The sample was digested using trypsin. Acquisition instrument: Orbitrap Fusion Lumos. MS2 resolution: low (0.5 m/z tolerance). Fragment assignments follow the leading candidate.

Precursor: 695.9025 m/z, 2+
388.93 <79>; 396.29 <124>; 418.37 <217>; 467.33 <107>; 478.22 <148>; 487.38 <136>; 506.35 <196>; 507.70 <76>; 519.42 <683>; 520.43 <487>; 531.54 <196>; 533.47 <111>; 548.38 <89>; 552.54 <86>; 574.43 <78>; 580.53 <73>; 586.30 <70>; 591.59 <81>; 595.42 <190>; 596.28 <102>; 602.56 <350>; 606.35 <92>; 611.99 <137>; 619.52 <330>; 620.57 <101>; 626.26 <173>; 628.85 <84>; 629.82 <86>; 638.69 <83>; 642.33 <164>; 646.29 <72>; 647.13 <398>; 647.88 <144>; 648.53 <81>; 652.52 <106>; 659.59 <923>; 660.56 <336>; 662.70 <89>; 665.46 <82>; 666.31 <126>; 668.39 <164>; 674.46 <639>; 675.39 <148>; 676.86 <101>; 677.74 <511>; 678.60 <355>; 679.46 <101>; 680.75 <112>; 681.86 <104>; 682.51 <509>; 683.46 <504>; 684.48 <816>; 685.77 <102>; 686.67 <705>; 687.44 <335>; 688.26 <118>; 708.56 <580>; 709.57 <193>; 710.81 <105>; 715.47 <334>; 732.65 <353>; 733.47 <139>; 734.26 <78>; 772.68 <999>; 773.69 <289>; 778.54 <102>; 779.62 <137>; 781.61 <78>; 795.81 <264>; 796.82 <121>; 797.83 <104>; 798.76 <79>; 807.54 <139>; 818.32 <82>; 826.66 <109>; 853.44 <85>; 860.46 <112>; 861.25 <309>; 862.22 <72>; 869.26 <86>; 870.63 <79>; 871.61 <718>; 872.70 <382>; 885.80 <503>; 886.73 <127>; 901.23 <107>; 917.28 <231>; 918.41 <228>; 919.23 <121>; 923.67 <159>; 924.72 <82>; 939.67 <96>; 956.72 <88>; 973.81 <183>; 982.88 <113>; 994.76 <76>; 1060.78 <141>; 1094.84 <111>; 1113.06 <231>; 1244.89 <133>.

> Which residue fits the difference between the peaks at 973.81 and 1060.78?
Measured gap 86.97 versus residue mass 87.03: a match to serine (S).

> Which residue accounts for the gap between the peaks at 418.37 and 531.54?
The gap is 113.17, which matches leucine or isoleucine (L/I), residue mass 113.08.

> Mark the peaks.
418.37 [y4], 531.54 [y5 +L], 602.56 [y6 +A], 659.59 [y7 +G], 772.68 [y8 +L], 885.80 [y9 +I], 506.35 [b4], 619.52 [b5 +I], 732.65 [b6 +L], 973.81 [b9 +GAL], 1060.78 [b10 +S], 1244.89 [b12 +AL], 1094.84 [y11-H2O], 956.72 [b9-NH3], 620.57 [b5 M+1], 660.56 [y7 M+1], 733.47 [b6 M+1], 773.69 [y8 M+1], 886.73 [y9 M+1]

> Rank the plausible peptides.
#1 YDNLILGALSALK 99%

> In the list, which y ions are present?
y4, y5, y6, y7, y8 and y9.

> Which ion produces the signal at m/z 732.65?
At m/z 732.65 the ion is b6, which denotes the first 6 residues (YDNLIL), charge 1+.

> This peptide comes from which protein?
MYB transcription factor (SELMODRAFT_443975, D8S5Z0), residues 107 to 119.

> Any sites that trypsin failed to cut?
The peptide contains none.